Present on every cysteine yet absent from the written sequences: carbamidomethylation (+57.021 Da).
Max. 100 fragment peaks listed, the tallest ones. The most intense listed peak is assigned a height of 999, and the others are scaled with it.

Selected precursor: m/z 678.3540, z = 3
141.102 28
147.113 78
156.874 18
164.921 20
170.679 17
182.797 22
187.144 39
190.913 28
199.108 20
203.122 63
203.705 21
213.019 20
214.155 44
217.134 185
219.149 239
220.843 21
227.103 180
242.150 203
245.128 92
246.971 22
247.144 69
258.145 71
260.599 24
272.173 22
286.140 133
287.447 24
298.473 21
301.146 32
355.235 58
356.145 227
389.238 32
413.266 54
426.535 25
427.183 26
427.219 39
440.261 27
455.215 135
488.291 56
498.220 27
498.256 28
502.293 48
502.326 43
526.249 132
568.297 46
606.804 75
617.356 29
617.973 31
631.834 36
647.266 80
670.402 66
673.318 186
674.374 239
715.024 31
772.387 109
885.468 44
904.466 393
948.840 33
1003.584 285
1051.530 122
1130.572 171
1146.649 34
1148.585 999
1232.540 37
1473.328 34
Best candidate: FVAPEEVLPFTEGDILEK, high
PTMs: none; Intensity explained: 68%; Bond coverage: 11 of 17; Protein: Translation initiation factor eIF2B subunit beta (Eif2b2, Q99LD9); Protein positions: 288-305; Order not shown by the fragments: F1-V2, A3-E6, T11-E12, L16-E17
Annotation: 147.113 y1, 389.238 y3, 502.326 y4, 617.356 y5, 674.374 y6, 904.466 y8, 1051.530 y9, 1148.585 y10, 247.144 b2, 673.318 b6, 772.387 b7, 885.468 b8, 258.145 y2-H2O, 1130.572 y10-H2O, 219.149 a2, 199.108 internal PE-CO, 217.134 internal PF-CO, 227.103 internal PE, 245.128 internal PF, 286.140 internal GDI, 356.145 internal PEE, 427.183 internal APEE, 455.215 internal PEEV, 568.297 internal PEEVL, 647.266 internal PFTEGD

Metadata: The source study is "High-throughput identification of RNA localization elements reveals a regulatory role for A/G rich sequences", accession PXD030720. The sample was prepared from Mus musculus. Experimental condition: material: RNA pull-down eluate from differentiated neuronal cell lysate; extract: desthiobiotinylated RNA affinity purification. Digestion protease: trypsin. Tandem mass spectra were obtained on Q Exactive HF. Processing: isotope clusters collapsed and converted to charge 1; other peaks left as measured.